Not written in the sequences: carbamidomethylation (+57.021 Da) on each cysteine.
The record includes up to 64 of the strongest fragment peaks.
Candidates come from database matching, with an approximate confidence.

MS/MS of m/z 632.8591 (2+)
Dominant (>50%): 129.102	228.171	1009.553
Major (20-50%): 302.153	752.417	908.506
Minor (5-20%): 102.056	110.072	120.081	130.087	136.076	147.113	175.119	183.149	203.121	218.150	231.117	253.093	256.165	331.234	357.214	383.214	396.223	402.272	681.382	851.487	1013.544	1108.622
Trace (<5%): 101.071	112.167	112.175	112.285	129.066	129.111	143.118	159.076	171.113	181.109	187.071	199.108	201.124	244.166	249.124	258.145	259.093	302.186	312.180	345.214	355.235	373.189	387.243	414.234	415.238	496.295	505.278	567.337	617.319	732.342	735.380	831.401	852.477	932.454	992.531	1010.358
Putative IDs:
1. KVEGVYTNARK 0.70
Neutral mass: 1263.704 Da
Peaks accounted for: 102.06 is E immonium, 129.10 is y1-H2O, 130.09 is y1-NH3, 136.08 is Y immonium, 147.11 is y1, 228.17 is b2, 357.21 is b3, 396.22 is b4-H2O, 414.23 is b4, 735.38 is y6-NH3, 752.42 is y6, 851.49 is y7, 908.51 is y8

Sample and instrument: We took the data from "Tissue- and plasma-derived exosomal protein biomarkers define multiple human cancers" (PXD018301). Species in the dataset: Homo sapiens and Mus musculus. Recorded for this sample: material: exosomes from cell culture supernatant; extract: sequential ultracentrifugation, tryptic digest. Protease used: trypsin. Fragmentation technique: HCD.